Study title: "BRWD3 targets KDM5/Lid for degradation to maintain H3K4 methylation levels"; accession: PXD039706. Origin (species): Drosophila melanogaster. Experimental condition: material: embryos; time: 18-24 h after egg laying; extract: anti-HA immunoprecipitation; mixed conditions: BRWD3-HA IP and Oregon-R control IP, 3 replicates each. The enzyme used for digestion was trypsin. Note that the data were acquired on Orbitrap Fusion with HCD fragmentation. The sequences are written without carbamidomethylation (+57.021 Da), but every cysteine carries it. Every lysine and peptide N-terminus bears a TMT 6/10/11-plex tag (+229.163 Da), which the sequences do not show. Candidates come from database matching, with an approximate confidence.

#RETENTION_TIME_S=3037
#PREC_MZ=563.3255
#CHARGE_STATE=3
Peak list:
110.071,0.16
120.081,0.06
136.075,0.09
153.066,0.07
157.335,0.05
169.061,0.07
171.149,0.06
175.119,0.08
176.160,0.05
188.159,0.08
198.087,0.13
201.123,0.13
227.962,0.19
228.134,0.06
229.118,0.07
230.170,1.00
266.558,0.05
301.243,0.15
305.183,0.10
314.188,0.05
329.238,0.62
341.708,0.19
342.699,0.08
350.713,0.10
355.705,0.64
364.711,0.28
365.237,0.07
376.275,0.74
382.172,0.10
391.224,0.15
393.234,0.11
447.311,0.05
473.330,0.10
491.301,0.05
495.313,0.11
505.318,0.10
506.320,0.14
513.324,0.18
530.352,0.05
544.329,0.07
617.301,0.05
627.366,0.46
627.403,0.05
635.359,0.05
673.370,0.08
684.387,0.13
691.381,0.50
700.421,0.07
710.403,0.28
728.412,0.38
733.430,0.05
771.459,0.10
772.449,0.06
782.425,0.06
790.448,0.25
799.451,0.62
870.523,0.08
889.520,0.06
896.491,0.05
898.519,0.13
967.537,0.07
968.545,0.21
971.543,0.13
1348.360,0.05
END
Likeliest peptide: VPSNTAVVEGEK
Probability correct: 99%
Calculated mass: 1686.9558 Da
Explained intensity: 59%
Backbone bonds with an ion: 9 of 11
Order taken from the database: P2-S3, E9-G10
Assigned peaks:
| m/z | ion |
|---|---|
| 376.275 | y1+ |
| 505.318 | y2+ |
| 691.381 | y4+ |
| 790.448 | y5+ |
| 889.520 | y6+ |
| 329.238 | b1+ |
| 513.324 | b3+ |
| 627.366 | b4+ |
| 728.412 | b5+ |
| 799.451 | b6+ |
| 898.519 | b7+ |
| 544.329 | y3-H2O+ |
| 673.370 | y4-H2O+ |
| 495.313 | b3-H2O+ |
| 710.403 | b5-H2O+ |
| 782.425 | b6-NH3+ |
| 301.243 | a1+ |
| 700.421 | a5+ |
| 771.459 | a6+ |
| 870.523 | a7+ |
| 201.123 | internal VE-CO |
| 229.118 | internal VE |
| 230.170 | tag ion |